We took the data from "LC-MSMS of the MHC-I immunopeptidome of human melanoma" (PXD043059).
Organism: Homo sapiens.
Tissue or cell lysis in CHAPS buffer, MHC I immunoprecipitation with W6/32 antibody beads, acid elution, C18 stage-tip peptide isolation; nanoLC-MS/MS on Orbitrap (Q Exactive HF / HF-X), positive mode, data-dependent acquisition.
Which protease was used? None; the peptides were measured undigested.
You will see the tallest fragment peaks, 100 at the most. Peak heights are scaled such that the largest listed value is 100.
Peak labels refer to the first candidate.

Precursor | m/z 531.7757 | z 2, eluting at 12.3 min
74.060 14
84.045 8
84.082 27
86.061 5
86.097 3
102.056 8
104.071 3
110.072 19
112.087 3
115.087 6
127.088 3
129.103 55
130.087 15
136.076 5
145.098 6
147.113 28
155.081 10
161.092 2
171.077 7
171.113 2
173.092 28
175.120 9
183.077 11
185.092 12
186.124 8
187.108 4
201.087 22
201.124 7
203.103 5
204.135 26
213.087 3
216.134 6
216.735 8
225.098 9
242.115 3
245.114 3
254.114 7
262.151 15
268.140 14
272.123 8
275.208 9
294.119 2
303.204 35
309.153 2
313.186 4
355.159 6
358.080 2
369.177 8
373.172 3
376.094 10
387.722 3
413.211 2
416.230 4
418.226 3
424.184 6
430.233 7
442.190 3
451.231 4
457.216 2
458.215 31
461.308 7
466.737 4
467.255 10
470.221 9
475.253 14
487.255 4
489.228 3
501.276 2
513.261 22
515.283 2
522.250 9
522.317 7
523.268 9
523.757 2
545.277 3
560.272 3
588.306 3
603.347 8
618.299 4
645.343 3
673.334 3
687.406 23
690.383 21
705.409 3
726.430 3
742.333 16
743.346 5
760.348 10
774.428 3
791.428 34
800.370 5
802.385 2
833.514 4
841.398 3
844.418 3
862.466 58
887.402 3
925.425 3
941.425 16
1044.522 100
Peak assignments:
862.466 y9
129.103 y1-H2O
303.204 y3
791.428 y8
173.092 a2
147.113 y1
84.082 immonium K-NH3
204.135 y2
201.087 b2
690.383 y7
742.333 b8-H2O
130.087 y1-NH3
475.253 y5
74.060 immonium T
183.077 b2-H2O
760.348 b8
467.255 y10++
523.268 precursor-NH3++
186.124 y2-H2O
272.123 b3
102.056 a1
603.347 y6
84.045 immonium E-H2O
254.114 b3-H2O
355.159 b4-H2O
187.108 y2-NH3
442.190 b5-H2O
588.306 b6
373.172 b4
Ranked matches:
- EAATSKGDVGK | high
Modifications: none
Observed mass: 1061.537 Da